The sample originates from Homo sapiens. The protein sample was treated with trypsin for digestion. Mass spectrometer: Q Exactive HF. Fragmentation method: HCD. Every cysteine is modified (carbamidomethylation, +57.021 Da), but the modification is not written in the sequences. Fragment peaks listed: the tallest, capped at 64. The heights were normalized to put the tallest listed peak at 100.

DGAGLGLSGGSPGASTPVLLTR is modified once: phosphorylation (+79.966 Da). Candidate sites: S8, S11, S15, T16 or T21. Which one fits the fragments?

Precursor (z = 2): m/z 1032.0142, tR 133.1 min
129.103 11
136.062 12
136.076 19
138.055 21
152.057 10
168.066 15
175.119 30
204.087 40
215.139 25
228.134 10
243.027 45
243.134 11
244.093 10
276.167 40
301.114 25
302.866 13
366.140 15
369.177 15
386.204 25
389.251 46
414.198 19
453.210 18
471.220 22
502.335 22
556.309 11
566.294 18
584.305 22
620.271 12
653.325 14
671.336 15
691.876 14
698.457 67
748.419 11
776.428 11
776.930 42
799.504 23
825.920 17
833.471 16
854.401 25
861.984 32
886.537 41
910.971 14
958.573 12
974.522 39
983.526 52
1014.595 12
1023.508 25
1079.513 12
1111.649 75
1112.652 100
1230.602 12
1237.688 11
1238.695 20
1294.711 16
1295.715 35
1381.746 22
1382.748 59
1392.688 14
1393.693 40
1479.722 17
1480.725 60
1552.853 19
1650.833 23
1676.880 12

Looking at b8 at 671.336 and y14 at 1392.688, the match is with S11, not with S8. Agreement with y8 at 886.537, y10 at 1014.595 and y11 at 1111.649 is found for S11 but not for S15. When tested against y7 at 799.504, y8 at 886.537 and y11 at 1111.649, the placement at S11 holds and the placement at T16 does not. The modification lies on S11, hence DGAGLGLSGGS(+79.97)PGASTPVLLTR.

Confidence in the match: 99%
Fragment assignments: {"175.119": "y1", "215.139": "LT internal", "228.134": "GLG internal", "244.093": "b3", "276.167": "y2", "301.114": "b4", "386.204": "a5", "389.251": "y3", "414.198": "b5", "453.210": "b6-H2O", "471.220": "b6", "502.335": "y4", "556.309": "a7", "566.294": "b7-H2O", "584.305": "b7", "653.325": "b8-H2O", "671.336": "b8", "698.457": "y6", "776.428": "y17-H3PO4++", "799.504": "y7", "854.401": "b11-H3PO4", "886.537": "y8", "1014.595": "y10", "1023.508": "prec-NH3++", "1079.513": "b14-H3PO4", "1111.649": "y11", "1112.652": "y11 iso1", "1237.688": "y13-H3PO4", "1294.711": "y14-H3PO4", "1381.746": "y15-H3PO4", "1392.688": "y14", "1479.722": "y15"}